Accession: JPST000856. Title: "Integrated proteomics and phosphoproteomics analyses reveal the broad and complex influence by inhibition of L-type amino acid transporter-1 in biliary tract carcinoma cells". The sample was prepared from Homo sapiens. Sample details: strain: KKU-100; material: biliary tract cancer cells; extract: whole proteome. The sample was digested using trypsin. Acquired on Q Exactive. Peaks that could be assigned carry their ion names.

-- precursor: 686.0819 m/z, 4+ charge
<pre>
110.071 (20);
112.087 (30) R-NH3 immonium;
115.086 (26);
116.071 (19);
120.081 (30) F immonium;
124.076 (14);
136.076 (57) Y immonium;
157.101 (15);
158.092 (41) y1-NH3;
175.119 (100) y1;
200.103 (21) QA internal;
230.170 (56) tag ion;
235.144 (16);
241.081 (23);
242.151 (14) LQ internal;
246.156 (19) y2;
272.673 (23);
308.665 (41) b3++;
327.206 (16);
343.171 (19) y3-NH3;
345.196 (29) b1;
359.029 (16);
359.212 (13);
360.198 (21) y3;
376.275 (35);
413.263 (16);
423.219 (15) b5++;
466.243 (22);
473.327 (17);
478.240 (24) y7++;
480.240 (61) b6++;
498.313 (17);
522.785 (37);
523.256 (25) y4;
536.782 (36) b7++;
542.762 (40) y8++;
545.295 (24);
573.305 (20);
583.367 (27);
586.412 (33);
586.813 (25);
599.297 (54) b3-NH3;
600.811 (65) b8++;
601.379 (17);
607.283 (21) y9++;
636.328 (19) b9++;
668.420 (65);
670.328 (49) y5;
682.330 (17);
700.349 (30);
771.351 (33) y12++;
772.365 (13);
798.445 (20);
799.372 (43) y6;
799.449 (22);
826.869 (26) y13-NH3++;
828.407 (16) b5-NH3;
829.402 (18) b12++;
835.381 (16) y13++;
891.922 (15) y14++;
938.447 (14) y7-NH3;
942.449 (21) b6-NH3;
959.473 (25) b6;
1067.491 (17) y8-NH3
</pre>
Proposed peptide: [TMT6plex]-DRDTQNLQAQEEEREFYNAR
Confidence in the match: almost certain, 99%
PTMs: a TMT 6/10/11-plex tag on the N-terminus | Formula: C111[13C]4H178N35[15N]O42 | Monoisotopic mass: 2740.3004 Da | Bond coverage: 16 of 19 | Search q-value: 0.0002 | From protein: Smad nuclear-interacting protein 1 (SNIP1, Q8TAD8) | Species: Homo sapiens | Precursor neutral mass: 2740.298 Da | Order not fixed by the main ion series: R2-D3, T4-Q5, Q10-E11